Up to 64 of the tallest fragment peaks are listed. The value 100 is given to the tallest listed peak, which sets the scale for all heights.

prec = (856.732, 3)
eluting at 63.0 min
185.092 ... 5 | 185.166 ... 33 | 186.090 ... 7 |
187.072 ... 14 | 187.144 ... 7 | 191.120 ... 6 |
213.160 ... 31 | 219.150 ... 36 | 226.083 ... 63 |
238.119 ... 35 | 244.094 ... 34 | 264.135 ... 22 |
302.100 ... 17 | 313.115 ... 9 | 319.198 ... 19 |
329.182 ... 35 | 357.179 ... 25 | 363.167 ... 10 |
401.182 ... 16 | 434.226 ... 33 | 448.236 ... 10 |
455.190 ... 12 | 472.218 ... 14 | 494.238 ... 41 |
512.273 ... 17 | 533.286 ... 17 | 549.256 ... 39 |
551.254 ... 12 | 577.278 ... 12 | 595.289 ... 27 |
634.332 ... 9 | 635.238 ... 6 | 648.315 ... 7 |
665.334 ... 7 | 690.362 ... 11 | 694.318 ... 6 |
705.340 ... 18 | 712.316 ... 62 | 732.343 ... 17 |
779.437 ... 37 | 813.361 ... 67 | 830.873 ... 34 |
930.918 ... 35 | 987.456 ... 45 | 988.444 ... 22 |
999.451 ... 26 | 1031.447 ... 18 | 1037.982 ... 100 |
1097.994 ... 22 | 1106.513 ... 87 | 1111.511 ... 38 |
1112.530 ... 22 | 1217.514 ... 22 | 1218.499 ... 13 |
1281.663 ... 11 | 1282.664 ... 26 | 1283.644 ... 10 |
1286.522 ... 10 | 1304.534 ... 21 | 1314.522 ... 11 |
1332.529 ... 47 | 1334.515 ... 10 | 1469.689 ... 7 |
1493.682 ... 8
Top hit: [Acetyl]-SNIHTLAEYRDDYAENTPFNR
Posterior probability: 0.90
PTMs: acetylation on the N-terminus | Chemical formula: C111H162N32O39 | Calculated monoisotopic mass: 2567.1677 Da | Share of listed intensity explained: 41% | Cleavages seen: 9 of 20 | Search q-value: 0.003 | Order not fixed by the main ion series: S1-N2, A7-E8, Y9-D12, Y13-N16, P18-R21
Fragment matches: y17++ at 1037.982; y18++ at 1106.513; b2-H2O+ at 226.083; y16++ at 987.456; b4+ at 494.238; y9+ at 1111.511; y15++ at 930.918; a3+ at 329.182; b2+ at 244.094; y13++ at 830.873; b5+ at 595.289; b3+ at 357.179; y18-NH3++ at 1097.994; y4+ at 533.286; b5-H2O+ at 577.278; b6-H2O+ at 690.362; y5+ at 634.332

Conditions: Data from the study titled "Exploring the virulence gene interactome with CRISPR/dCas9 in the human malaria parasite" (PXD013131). This one is from Plasmodium falciparum 3D7. Cleaved with trypsin. Data were collected with HCD fragmentation on Q Exactive HF-X.